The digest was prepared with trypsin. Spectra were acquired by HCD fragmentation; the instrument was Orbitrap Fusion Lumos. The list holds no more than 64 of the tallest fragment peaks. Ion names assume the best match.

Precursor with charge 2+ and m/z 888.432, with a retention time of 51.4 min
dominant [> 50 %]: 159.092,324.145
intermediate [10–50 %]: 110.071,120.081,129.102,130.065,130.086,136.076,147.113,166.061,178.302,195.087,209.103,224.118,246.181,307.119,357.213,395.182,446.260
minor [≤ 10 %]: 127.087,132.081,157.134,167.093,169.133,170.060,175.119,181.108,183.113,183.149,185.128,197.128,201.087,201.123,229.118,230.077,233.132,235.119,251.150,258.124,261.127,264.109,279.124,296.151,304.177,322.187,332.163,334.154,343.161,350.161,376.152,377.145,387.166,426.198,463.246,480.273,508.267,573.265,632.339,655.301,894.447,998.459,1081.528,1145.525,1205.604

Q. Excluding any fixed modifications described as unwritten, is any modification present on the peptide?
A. Yes, oxidation on M5.

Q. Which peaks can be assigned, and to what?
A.
| m/z | ion |
|---|---|
| 324.145 | b2+ |
| 159.092 | immonium W |
| 110.071 | immonium H |
| 395.182 | b3+ |
| 120.081 | immonium F |
| 147.113 | y1+ |
| 129.102 | y1-H2O+ |
| 246.181 | y2+ |
| 209.103 | internal HA |
| 130.086 | y1-NH3+ |
| 446.260 | y4+ |
| 357.213 | y3-H2O+ |
| 387.166 | internal WAE |
| 296.151 | a2+ |
| 322.187 | internal HAI |
| 181.108 | internal HA-CO |
| 230.077 | internal DN |
| 201.087 | internal AE |
| 201.123 | internal ID-CO |
| 632.339 | y5+ |
| 261.127 | internal IM[Oxidation] |
| 258.124 | internal WA |
| 332.163 | internal AIM[Oxidation] |
| 377.145 | internal DNF |
| 655.301 | b5+ |
| 376.152 | internal M[Oxidation]ID |
| 334.154 | internal FW |
| 508.267 | b4+ |
| 229.118 | internal ID |
| 185.128 | internal AI |
| 343.161 | internal IDN |
| 480.273 | a4+ |
| 157.134 | internal AI-CO |
| 233.132 | internal IM[Oxidation]-CO |

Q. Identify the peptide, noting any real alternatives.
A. WHAIM[Oxidation]IDNFWAEVK - high, 99%

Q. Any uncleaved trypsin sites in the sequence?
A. There are none.

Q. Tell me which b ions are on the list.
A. b2, b3, b4 and b5.